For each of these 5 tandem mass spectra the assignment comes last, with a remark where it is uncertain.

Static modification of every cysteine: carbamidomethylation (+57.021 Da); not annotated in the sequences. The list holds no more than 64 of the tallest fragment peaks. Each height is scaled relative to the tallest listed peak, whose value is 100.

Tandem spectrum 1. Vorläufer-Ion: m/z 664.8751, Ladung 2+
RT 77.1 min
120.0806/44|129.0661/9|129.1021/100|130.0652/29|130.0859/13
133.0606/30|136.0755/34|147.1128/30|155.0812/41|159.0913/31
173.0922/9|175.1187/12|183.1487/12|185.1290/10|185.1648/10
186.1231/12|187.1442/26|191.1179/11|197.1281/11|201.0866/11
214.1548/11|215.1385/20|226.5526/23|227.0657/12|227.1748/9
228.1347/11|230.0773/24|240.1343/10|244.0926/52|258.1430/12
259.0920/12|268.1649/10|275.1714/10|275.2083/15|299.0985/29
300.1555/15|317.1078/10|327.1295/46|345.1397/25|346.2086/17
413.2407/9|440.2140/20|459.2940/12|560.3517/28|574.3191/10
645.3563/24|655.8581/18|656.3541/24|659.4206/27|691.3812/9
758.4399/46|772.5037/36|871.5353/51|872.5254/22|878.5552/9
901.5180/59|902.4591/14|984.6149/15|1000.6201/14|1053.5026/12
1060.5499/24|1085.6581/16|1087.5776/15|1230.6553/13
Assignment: DQTLILADIAQK
Conf.: high
Close rivals: -
Error: +0.7 ppm
Source protein: ClpP class periplasmic serine protease (Ferpe_1168, H9UCM2)
Identified fragments: 147.1128 -> y1 +K, 275.1714 -> y2 +Q, 346.2086 -> y3 +A, 459.2940 -> y4 +I, 574.3191 -> y5 +D, 645.3563 -> y6 +A, 758.4399 -> y7 +L, 984.6149 -> y9 +LI, 1085.6581 -> y10 +T, 244.0926 -> b2 +DQ, 345.1397 -> b3 +T, 129.1021 -> y1-18, 130.0859 -> y1-17, 258.1430 -> y2-17, 227.0657 -> b2-17, 327.1295 -> b3-18, 440.2140 -> b4-18, 300.1555 -> int LAD, 413.2407 -> int ILAD

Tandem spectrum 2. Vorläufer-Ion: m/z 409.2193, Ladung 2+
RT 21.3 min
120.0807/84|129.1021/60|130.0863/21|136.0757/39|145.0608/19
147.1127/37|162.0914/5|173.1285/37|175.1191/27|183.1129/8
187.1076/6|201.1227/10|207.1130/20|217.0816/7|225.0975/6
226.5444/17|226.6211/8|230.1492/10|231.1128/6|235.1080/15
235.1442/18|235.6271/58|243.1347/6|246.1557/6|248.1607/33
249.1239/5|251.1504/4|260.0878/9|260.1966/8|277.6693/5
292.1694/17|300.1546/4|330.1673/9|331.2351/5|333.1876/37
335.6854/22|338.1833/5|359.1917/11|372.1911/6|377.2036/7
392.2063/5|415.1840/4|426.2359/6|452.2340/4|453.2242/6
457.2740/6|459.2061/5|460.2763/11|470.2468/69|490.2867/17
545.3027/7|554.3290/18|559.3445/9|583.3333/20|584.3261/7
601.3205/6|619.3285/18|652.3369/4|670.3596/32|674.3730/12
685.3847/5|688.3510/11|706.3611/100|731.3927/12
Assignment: FSIHSAR
Conf.: low
Close rivals: FSLHSAR (low)
These differ only by I and L, which have the same mass.
Identified fragments under the best match: 175.1191 -> y1 +R, 246.1557 -> y2 +A, 333.1876 -> y3 +S, 470.2468 -> y4 +H, 235.6271 -> y4(2+), 583.3333 -> y5 +I, 292.1694 -> y5(2+), 670.3596 -> y6 +S, 335.6854 -> y6(2+), 235.1080 -> b2 +FS, 452.2340 -> y4-18, 453.2242 -> y4-17, 226.6211 -> y4-18(2+), 207.1130 -> a2, 338.1833 -> int SIH, 120.0807 -> imm F

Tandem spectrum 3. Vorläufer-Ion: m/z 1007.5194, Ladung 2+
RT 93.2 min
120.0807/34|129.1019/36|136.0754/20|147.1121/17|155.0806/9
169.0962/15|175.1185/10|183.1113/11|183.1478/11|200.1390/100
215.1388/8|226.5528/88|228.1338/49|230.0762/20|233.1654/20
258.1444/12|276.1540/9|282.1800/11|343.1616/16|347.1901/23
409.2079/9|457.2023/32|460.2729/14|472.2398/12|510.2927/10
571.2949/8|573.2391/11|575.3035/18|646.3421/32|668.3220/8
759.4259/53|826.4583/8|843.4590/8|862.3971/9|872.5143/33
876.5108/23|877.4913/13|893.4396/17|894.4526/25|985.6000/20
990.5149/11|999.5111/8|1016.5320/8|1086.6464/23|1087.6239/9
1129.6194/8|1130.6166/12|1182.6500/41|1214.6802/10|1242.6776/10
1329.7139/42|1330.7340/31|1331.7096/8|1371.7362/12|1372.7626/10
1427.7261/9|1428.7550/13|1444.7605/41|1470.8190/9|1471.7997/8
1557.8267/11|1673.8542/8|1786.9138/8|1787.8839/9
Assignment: NINDIDDQTLILADIAQ(deam)K
Conf.: high
Close rivals: -
Error: -1.2 ppm
Source protein: ClpP class periplasmic serine protease (Ferpe_1168, H9UCM2)
Identified fragments: 147.1121 -> y1 +K, 276.1540 -> y2 +Q(deam), 347.1901 -> y3 +A, 460.2729 -> y4 +I, 575.3035 -> y5 +D, 646.3421 -> y6 +A, 759.4259 -> y7 +L, 872.5143 -> y8 +I, 985.6000 -> y9 +L, 1086.6464 -> y10 +T, 1214.6802 -> y11 +Q, 1329.7139 -> y12 +D, 1444.7605 -> y13 +D, 1557.8267 -> y14 +I, 1786.9138 -> y16 +ND, 228.1338 -> b2 +NI, 457.2023 -> b4 +ND, 129.1019 -> y1-18, 258.1444 -> y2-18, 1427.7261 -> y13-17, 200.1390 -> a2, 215.1388 -> int TL, 230.0762 -> int ND, 343.1616 -> int IND

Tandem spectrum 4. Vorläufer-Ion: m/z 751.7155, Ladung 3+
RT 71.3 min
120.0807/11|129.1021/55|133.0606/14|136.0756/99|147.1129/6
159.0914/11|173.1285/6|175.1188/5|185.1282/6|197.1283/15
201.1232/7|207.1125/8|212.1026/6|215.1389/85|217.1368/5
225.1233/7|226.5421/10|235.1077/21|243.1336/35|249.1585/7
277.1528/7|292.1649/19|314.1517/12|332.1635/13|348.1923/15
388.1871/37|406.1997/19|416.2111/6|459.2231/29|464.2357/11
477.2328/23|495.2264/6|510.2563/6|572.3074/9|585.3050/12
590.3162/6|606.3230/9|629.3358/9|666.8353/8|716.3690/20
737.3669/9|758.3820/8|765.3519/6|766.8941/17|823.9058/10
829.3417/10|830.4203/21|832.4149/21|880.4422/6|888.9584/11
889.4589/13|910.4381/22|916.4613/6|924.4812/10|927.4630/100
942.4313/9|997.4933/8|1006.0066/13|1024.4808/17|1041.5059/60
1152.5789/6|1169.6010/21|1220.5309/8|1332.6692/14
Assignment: EIYALMSLYKNPNSGRPSVN
Conf.: high
Close rivals: -
Error: -0.6 ppm
Source protein: ClpP class periplasmic serine protease (Ferpe_1168, H9UCM2)
Identified fragments: 133.0606 -> y1 +N, 416.2111 -> y4 +PSV, 629.3358 -> y6 +GR, 716.3690 -> y7 +S, 927.4630 -> y9 +PN, 464.2357 -> y9(2+), 1041.5059 -> y10 +N, 1169.6010 -> y11 +K, 585.3050 -> y11(2+), 1332.6692 -> y12 +Y, 666.8353 -> y12(2+), 766.8941 -> y14(2+) +SL, 832.4149 -> y15(2+) +M, 888.9584 -> y16(2+) +L, 924.4812 -> y17(2+) +A, 1006.0066 -> y18(2+) +Y, 243.1336 -> b2 +EI, 406.1997 -> b3 +Y, 477.2328 -> b4 +A, 590.3162 -> b5 +L, 910.4381 -> y9-17, 1024.4808 -> y10-17, 1152.5789 -> y11-17, 758.3820 -> y14-17(2+), 823.9058 -> y15-17(2+), 880.4422 -> y16-17(2+), 997.4933 -> y18-17(2+), 225.1233 -> b2-18, 388.1871 -> b3-18, 459.2231 -> b4-18, 215.1389 -> a2, 173.1285 -> int SL-28, 185.1282 -> int AL, 201.1232 -> int SL, 207.1125 -> int YA-28, 212.1026 -> int NP, 235.1077 -> int YA, 249.1585 -> int IY-28, 277.1528 -> int IY, 292.1649 -> int YK, 314.1517 -> int LMS-18, 332.1635 -> int LMS, 348.1923 -> int IYA, 495.2264 -> int MSLY, 136.0756 -> imm Y, 889.4589 -> y16(2+) 13C

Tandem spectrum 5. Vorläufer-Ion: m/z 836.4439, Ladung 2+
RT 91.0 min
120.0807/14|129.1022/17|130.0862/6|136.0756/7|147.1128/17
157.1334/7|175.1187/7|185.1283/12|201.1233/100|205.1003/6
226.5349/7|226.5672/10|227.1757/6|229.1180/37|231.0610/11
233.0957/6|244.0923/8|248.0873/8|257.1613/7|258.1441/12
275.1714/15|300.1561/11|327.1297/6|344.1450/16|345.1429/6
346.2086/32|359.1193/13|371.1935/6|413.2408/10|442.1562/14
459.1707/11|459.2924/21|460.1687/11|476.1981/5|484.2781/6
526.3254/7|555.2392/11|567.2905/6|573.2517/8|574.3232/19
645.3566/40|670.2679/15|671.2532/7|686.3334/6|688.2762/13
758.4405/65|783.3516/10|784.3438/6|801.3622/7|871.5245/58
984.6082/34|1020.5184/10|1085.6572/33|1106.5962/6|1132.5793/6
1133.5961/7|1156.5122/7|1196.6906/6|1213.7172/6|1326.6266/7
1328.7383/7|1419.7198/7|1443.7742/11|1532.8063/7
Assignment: DIDDQTLILADIAQK
Conf.: high
Close rivals: -
Error: +0.3 ppm
Source protein: ClpP class periplasmic serine protease (Ferpe_1168, H9UCM2)
Identified fragments: 147.1128 -> y1 +K, 275.1714 -> y2 +Q, 346.2086 -> y3 +A, 459.2924 -> y4 +I, 574.3232 -> y5 +D, 645.3566 -> y6 +A, 758.4405 -> y7 +L, 871.5245 -> y8 +I, 984.6082 -> y9 +L, 1085.6572 -> y10 +T, 1213.7172 -> y11 +Q, 1328.7383 -> y12 +D, 1443.7742 -> y13 +D, 229.1180 -> b2 +DI, 344.1450 -> b3 +D, 459.1707 -> b4 +D, 688.2762 -> b6 +QT, 801.3622 -> b7 +L, 129.1022 -> y1-18, 130.0862 -> y1-17, 257.1613 -> y2-18, 258.1441 -> y2-17, 1196.6906 -> y11-17, 670.2679 -> b6-18, 671.2532 -> b6-17, 783.3516 -> b7-18, 201.1233 -> a2, 157.1334 -> int LA-28, 185.1283 -> int LA, 227.1757 -> int LI, 231.0610 -> int DD, 244.0923 -> int DQ, 300.1561 -> int LAD, 327.1297 -> int DQT-18, 345.1429 -> int DQT, 359.1193 -> int DDQ, 371.1935 -> int ADIA, 413.2408 -> int ILAD, 460.1687 -> int DDQT

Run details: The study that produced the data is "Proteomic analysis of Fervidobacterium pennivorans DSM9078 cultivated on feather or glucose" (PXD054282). Source organism: Fervidobacterium pennivorans DSM 9078. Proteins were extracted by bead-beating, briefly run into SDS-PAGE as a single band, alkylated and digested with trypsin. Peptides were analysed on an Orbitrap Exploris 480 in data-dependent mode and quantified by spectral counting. Recorded for this sample: strain: DSM 9078; genome: CP003260. Peptides were produced with trypsin as the protease. What were the spectra measured on? Orbitrap Exploris 480.